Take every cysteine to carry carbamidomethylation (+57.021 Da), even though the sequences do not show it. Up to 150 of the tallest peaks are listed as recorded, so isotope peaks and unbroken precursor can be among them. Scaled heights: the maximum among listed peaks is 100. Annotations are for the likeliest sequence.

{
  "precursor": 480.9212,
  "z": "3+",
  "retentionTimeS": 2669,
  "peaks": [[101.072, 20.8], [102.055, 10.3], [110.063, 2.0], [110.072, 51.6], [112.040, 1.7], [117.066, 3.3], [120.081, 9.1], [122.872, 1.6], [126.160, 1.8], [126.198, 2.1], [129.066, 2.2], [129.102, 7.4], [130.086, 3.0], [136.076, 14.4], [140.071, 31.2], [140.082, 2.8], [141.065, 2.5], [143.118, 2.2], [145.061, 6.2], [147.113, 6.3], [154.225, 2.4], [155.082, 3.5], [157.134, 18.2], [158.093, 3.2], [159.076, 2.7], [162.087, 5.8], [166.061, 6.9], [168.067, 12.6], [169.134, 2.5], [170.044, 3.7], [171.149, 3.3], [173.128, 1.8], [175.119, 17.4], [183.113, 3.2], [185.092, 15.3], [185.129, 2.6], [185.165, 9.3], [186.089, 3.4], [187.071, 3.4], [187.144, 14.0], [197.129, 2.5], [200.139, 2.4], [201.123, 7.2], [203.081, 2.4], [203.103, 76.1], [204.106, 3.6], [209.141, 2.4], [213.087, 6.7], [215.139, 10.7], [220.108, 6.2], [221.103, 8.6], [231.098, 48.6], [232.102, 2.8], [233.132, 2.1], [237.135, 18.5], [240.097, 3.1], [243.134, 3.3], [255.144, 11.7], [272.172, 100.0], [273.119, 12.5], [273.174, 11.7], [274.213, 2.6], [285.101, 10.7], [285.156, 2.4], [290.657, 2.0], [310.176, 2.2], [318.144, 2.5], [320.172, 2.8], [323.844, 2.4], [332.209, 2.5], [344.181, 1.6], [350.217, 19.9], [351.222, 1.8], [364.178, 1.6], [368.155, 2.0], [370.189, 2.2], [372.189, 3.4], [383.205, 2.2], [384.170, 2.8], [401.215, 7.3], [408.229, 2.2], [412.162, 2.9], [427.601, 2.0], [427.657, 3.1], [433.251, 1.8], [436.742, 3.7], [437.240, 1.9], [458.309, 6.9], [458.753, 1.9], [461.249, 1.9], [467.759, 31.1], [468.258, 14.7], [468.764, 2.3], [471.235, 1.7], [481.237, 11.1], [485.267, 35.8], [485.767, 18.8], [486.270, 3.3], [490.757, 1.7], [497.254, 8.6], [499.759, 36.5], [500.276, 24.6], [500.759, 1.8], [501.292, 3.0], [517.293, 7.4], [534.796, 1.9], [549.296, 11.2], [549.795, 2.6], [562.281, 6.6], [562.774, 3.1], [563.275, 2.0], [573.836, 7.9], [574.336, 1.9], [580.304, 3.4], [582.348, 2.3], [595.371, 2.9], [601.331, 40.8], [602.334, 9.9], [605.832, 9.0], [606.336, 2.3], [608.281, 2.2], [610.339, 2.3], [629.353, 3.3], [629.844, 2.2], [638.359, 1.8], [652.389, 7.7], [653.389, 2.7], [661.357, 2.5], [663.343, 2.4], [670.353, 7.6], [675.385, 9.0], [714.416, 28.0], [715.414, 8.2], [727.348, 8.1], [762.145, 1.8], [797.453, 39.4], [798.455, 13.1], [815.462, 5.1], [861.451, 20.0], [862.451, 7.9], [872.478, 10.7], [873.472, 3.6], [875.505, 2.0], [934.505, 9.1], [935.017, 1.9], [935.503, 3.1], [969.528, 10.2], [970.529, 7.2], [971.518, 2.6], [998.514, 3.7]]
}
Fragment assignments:
175.119,y1 +R
272.172,y2 +P
401.215,y3 +E
601.331,y5 +TV
714.416,y6 +I
861.451,y7 +M[Oxidation]
998.514,y8 +H
499.759,y8(2+)
549.296,y9(2+) +V
605.832,y10(2+) +I
670.353,y11(2+) +E
231.098,b2 +TE
344.181,b3 +I
580.304,b5 +VH
290.657,b5(2+)
727.348,b6 +M[Oxidation]
364.178,b6(2+)
158.093,y1-NH3
255.144,y2-NH3
383.205,y3-H2O
797.453,y7-CH4SO
934.505,y8-CH4SO
467.759,y8-CH4SO(2+)
490.757,y8-H2O(2+)
517.293,y9-CH4SO(2+)
573.836,y10-CH4SO(2+)
638.359,y11-CH4SO(2+)
661.357,y11-H2O(2+)
213.087,b2-H2O
663.343,b6-CH4SO
203.103,a2
173.128,internal TV-CO
183.113,internal TV-H2O
187.144,internal IT-CO
197.129,internal IT-H2O
201.123,internal TV
209.141,internal VH-CO
215.139,internal IT
237.135,internal VH
243.134,internal EI
285.101,internal HM[Oxidation]
350.217,internal IVH
384.170,internal VHM[Oxidation]
497.254,internal IVHM[Oxidation]
102.055,immonium E
110.072,immonium H
204.106,a2 iso1
232.102,b2 iso1
273.174,y2 iso1
351.222,internal IVH iso1
468.258,y8-CH4SO(2+) iso1
468.764,y8-CH4SO(2+) iso2
549.795,y9(2+) iso1
574.336,y10-CH4SO(2+) iso1
602.334,y5 iso1
606.336,y10(2+) iso1
715.414,y6 iso1
798.455,y7-CH4SO iso1
862.451,y7 iso1
935.503,y8-CH4SO iso1
Best hit: TEIVHM[Oxidation]ITVEPR (99%)
Precursor error: -1.7 ppm
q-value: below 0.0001
From protein: Stretchin-Mlck, isoform R (Strn-Mlck, A1ZA73)
Position in protein: 1427-1438
Organism: Drosophila melanogaster
Neutral mass: 1439.742 Da
Residues whose order the peaks leave open: T8-V9
Apparently also in the isolation window: SGQVVPGYGHAVLR (3+), giving b2 145.061, b3 273.119, b4 372.189, y4 458.309, y5 595.371, y6 652.389, y8 872.478, y9 969.528

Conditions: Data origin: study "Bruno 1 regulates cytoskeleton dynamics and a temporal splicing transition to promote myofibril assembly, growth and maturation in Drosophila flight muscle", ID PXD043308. Sample from Drosophila melanogaster. Experimental condition: material: flight muscle. Protein digestion was performed with trypsin. Note that the data were acquired on Q Exactive HF with HCD fragmentation.